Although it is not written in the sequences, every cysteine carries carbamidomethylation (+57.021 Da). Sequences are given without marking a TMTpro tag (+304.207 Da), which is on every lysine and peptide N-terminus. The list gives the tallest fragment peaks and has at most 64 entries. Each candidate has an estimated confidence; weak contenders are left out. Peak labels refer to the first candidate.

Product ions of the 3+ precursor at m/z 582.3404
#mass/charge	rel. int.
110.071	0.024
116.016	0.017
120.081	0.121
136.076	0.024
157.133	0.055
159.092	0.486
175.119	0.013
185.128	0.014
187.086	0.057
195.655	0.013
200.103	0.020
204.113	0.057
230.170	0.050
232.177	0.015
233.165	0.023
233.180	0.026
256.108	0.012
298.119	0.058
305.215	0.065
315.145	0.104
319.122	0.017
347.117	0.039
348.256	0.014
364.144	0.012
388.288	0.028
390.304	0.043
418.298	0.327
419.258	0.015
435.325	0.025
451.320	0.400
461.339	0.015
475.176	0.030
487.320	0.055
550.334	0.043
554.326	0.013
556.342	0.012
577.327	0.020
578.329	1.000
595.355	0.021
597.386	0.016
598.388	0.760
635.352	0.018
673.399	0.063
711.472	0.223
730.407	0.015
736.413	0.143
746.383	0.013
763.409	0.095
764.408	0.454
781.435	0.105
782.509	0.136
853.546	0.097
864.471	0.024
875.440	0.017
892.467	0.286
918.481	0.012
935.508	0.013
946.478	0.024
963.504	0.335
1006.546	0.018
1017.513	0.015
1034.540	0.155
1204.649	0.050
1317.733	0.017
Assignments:
451.320	y1
598.388	y2
711.472	y3
782.509	y4
853.546	y5
418.298	b1
578.329	b2
764.408	b3
892.467	b4
963.504	b5
1034.540	b6
875.440	b4-17
946.478	b5-17
1017.513	b6-17
390.304	a1
550.334	a2
736.413	a3
864.471	a4
935.508	a5
1006.546	a6
157.133	int AI-28
185.128	int AI
200.103	int QA
315.145	int WQ
319.122	int CW-28
347.117	int CW
475.176	int CWQ
120.081	immonium F
159.092	immonium W
305.215	cleaved tag
ID: ICWQAAIFK (very strong, 99%)
Mods: only the fixed ones; Elemental formula: C70[13C]14H131N15[15N]4O18S; Theoretical neutral mass: 1743.9991 Da; Error: +0.1 ppm; Explained intensity: 84%; Cleavages seen: 8 of 8; Residues the ladder does not order: none

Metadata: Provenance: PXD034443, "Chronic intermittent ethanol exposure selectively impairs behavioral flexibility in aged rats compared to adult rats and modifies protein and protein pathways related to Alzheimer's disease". Sample species: Rattus norvegicus. Sample conditions: material: hippocampus; time: young adult (8 weeks old at start); tmt mix: ethanol gavage and water gavage rats; fraction: 24. The digest was prepared with trypsin. Analysis was carried out on Q Exactive HF.